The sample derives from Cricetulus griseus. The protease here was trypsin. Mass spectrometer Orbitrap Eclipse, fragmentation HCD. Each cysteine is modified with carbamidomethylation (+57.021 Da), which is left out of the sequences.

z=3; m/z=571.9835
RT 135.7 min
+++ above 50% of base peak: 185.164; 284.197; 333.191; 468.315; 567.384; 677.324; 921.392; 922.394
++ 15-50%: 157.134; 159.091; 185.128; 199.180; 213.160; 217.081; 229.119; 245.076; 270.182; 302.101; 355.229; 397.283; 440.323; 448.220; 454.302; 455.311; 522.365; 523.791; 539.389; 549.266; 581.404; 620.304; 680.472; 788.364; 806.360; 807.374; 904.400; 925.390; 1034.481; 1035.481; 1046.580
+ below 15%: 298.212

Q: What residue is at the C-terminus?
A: Lysine, i.e. K.

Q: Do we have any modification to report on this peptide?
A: No modification to report.

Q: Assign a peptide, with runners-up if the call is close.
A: VLGILALIDEGATDWK (98%)

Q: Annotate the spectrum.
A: 333.19 = y2 +WK | 448.22 = y3 +D | 549.27 = y4 +T | 620.30 = y5 +A | 677.32 = y6 +G | 806.36 = y7 +E | 921.39 = y8 +D | 1034.48 = y9 +I | 213.16 = b2 +VL | 270.18 = b3 +G | 567.38 = b6 +ILA | 680.47 = b7 +L | 788.36 = y7-H2O | 185.16 = a2 | 539.39 = a6 | 157.13 = LA-CO internal | 185.13 = LA internal | 217.08 = TD internal | 229.12 = ID internal | 245.08 = DE internal | 284.20 = LGI internal | 298.21 = ILA internal | 397.28 = LGIL internal | 159.09 = W immonium | 922.39 = y8 iso1 | 1035.48 = y9 iso1